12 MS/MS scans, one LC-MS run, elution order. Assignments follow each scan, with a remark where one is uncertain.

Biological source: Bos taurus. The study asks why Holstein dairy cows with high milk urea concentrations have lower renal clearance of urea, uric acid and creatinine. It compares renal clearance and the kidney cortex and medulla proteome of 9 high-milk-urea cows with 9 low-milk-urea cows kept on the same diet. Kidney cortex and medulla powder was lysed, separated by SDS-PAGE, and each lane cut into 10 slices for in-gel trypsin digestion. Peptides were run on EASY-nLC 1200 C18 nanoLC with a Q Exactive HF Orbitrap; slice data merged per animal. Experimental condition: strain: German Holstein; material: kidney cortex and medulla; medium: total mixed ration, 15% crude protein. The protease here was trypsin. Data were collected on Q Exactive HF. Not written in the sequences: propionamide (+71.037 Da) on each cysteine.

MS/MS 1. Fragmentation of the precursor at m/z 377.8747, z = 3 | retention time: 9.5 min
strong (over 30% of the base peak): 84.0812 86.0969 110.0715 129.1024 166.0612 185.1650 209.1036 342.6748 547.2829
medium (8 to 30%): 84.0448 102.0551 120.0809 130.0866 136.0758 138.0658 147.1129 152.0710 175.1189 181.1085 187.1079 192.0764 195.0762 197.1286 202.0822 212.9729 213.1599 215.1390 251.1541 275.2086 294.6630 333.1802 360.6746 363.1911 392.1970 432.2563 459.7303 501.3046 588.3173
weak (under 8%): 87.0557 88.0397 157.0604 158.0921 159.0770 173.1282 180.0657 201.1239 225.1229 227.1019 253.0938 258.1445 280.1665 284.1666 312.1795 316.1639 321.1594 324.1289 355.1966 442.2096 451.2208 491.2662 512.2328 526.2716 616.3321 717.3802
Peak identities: -
First choice: no peptide assigned

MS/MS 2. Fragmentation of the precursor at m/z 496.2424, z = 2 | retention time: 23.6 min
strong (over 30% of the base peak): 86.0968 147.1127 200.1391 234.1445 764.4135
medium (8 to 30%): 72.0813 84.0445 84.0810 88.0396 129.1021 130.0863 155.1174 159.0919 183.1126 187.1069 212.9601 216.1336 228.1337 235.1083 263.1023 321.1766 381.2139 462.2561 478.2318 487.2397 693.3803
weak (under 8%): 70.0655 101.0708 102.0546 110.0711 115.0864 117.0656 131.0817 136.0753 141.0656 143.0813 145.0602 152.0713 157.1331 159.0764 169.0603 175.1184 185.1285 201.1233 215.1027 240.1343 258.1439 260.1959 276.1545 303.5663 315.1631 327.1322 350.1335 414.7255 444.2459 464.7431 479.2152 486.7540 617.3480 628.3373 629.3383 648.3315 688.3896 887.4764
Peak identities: -
First choice: unassigned

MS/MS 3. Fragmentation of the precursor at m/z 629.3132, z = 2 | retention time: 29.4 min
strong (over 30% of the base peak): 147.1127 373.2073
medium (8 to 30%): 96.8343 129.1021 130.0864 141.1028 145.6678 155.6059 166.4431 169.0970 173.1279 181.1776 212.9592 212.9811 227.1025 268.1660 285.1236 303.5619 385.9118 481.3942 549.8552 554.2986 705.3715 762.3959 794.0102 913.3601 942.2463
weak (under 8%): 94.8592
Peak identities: -
First choice: no confident match

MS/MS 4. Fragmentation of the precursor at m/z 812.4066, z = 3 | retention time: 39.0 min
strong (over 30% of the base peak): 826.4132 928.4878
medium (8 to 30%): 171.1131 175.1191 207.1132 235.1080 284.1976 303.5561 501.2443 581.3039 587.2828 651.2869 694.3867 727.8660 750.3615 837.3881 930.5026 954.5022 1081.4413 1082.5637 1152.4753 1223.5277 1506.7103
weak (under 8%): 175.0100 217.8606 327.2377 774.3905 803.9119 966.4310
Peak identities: -
First choice: no confident match

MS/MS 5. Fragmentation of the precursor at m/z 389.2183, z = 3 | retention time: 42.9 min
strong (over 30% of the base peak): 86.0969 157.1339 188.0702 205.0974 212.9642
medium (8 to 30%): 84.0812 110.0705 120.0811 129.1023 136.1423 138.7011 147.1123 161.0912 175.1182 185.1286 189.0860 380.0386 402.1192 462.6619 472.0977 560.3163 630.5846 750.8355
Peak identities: -
First choice: no reliable match

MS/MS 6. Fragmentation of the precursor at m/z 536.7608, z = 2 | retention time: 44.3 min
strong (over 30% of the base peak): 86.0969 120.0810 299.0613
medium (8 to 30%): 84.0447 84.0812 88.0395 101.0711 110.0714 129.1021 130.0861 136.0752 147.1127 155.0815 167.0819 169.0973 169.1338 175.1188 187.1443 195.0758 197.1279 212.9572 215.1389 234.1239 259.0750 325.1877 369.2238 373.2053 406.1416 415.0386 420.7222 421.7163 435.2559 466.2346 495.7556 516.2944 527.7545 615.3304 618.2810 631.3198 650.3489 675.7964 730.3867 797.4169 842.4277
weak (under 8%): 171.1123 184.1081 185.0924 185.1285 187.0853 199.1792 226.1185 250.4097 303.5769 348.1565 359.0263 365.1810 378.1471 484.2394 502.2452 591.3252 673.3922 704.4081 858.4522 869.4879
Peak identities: -
First choice: none found
Several fragments fit a peptide of similar m/z: ITQVDFPPR [z=2] - 175.1188 is y1+, 215.1389 is b2+, 369.2238 is y3+, 516.2944 is y4+, 631.3198 is y5+, 730.3867 is y6+, 858.4522 is y7+

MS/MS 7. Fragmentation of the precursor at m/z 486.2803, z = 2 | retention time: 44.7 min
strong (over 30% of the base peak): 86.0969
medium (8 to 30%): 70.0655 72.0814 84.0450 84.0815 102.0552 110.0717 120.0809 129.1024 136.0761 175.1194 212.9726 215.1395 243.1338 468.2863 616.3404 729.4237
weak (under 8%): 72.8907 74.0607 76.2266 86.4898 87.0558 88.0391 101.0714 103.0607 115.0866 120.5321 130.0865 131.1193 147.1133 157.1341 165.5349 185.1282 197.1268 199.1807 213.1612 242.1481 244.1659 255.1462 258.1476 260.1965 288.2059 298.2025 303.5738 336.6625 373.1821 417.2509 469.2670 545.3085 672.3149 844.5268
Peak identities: 175.1194 is y1+ +R, 288.2059 is y2+ +L, 417.2509 is y3+ +E, 545.3085 is y4+ +Q, 616.3404 is y5+ +A, 729.4237 is y6+ +L, 243.1338 is b2+ +LE, 215.1395 is a2+, 157.1341 is int(LA-CO), 185.1282 is int(LA), 84.0450 is Imm-E-H2O, 86.0969 is Imm-L/I, 101.0714 is Imm-Q, 102.0552 is Imm-E
First choice: LELAQELR (high, 90%)
Stretches of unproven order: L1-E2

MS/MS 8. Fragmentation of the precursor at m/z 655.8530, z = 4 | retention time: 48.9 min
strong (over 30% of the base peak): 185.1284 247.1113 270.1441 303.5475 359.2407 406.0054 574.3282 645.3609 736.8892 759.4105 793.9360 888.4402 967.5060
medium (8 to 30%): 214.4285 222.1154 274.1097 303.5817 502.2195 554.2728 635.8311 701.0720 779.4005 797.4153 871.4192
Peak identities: -
First choice: no confident match

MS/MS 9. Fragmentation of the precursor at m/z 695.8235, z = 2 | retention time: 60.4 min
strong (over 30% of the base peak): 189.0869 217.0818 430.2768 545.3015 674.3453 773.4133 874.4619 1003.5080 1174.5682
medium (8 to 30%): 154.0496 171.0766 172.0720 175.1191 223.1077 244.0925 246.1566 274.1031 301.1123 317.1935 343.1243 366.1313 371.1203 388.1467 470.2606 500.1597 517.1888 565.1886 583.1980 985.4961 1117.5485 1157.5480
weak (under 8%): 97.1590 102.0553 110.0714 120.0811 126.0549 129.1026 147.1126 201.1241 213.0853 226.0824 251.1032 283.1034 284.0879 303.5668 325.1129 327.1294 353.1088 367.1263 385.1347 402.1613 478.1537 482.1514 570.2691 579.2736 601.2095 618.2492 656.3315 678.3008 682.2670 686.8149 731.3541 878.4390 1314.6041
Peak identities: 147.1126 is y1+ +K, 1003.5080 is y9+, 1117.5485 is y10+ +N, 1174.5682 is y11+ +G, 217.0818 is b2+ +TD, 274.1031 is b3+ +G, 388.1467 is b4+ +N, 129.1026 is y1-H2O+, 201.1241 is y2-NH3+, 985.4961 is y9-H2O+, 1157.5480 is y11-NH3+, 579.2736 is y11-NH3++, 371.1203 is b4-NH3+, 189.0869 is a2+, 686.8149 is precursor-H2O++, 102.0553 is Imm-E
First choice: TDGNSVEPEMLAK (very low, 30%); something else (moderate, 70%)

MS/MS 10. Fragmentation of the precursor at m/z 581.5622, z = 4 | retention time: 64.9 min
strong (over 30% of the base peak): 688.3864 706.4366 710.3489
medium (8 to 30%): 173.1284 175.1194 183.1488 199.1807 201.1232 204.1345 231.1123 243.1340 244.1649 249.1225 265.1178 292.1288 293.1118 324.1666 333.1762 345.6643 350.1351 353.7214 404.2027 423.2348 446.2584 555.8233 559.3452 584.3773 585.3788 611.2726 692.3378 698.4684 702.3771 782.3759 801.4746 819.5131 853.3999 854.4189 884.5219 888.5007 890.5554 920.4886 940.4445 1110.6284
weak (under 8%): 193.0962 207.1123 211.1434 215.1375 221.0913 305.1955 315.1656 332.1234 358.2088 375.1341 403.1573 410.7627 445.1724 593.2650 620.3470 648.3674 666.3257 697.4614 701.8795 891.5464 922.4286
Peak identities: -
First choice: none found
Several fragments fit a peptide of similar m/z: VSHVSTGGGASLELLEGK [z=3] - 204.1345 is y2+, 324.1666 is b3+, 333.1762 is y3+, 423.2348 is b4+, 446.2584 is y4+, 559.3452 is y5+, 688.3864 is y6+, 782.3759 is b9+, 801.4746 is y7+, 888.5007 is y8+, 940.4445 is b11+

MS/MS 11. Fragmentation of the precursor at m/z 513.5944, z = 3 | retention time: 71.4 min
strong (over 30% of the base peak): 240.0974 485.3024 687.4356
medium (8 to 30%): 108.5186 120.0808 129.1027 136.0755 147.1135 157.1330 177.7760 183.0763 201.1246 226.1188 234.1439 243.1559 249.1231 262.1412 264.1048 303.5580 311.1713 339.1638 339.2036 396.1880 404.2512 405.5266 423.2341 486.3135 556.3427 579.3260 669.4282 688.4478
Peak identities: -
First choice: unassigned

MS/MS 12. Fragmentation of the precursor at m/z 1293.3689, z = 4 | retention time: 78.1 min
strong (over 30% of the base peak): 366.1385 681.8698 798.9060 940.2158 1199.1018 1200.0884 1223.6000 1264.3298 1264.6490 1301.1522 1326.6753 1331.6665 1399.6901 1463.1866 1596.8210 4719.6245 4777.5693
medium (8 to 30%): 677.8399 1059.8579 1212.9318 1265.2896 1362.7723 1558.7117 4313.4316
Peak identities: -
First choice: unidentified